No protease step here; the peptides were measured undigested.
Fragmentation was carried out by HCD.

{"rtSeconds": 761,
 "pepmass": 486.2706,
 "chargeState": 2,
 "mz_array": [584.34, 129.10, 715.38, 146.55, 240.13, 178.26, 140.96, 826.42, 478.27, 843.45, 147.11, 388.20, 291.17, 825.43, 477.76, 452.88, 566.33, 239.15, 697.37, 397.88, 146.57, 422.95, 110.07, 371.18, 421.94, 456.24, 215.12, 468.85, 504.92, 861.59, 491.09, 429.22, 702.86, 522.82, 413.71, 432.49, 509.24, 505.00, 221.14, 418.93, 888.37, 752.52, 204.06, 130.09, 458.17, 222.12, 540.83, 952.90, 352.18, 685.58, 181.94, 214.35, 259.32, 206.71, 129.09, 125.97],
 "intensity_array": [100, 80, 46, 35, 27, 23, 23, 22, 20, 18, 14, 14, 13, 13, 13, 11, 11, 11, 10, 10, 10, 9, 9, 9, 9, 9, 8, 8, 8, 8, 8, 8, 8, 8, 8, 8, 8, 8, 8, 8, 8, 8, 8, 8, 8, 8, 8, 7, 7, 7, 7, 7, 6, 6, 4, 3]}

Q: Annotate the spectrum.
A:
147.11 → y1 +K
291.17 → y3 +GS
584.34 → y6 +PPV
715.38 → y7 +M
843.45 → y8 +Q
388.20 → b3 +KQM
825.43 → b8
129.10 → y1-H2O
130.09 → y1-NH3
566.33 → y6-H2O
697.37 → y7-H2O
826.42 → y8-NH3
413.71 → y8-NH3²⁺
239.15 → b2-H2O
240.13 → b2-NH3
371.18 → b3-NH3
477.76 → prec-NH3²⁺

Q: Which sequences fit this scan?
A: {"KQMPPVGSK": "high, 99%"}

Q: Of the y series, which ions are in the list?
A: y1, y3, y6, y7 and y8.